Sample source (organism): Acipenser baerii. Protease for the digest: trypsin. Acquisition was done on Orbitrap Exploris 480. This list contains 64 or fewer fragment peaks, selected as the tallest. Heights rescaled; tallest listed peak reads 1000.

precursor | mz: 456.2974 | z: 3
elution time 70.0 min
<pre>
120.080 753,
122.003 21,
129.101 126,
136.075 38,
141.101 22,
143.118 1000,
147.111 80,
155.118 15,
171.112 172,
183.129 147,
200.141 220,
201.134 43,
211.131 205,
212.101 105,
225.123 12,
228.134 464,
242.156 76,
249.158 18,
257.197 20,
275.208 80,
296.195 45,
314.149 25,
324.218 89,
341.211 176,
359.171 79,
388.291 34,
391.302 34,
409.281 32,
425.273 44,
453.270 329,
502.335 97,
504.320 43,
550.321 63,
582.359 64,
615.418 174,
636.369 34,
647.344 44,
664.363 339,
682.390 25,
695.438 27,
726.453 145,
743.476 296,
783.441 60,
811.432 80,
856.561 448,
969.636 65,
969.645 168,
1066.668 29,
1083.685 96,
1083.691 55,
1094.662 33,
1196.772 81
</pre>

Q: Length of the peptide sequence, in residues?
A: 12 residues in total.

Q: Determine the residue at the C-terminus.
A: Lysine, K.

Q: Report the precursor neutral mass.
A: Using (m/z − 1.00728) × 3, the mass is 1365.870 Da.

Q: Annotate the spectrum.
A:
  129.101 y1-H2O
  143.118 a2
  147.111 y1
  171.112 b2
  200.141 LN-CO internal
  228.134 LN internal
  257.197 y2-H2O
  275.208 y2
  388.291 y3
  502.335 y4
  615.418 y5
  726.453 y6-NH3
  743.476 y6
  856.561 y7
  969.645 y8
  1066.668 y9-NH3
  1083.691 y9
  1196.772 y10

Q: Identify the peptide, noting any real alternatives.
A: {"GILNLLQLNIKK": 0.99}

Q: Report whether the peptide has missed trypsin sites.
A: No cut occurred after K11, so the count is 1.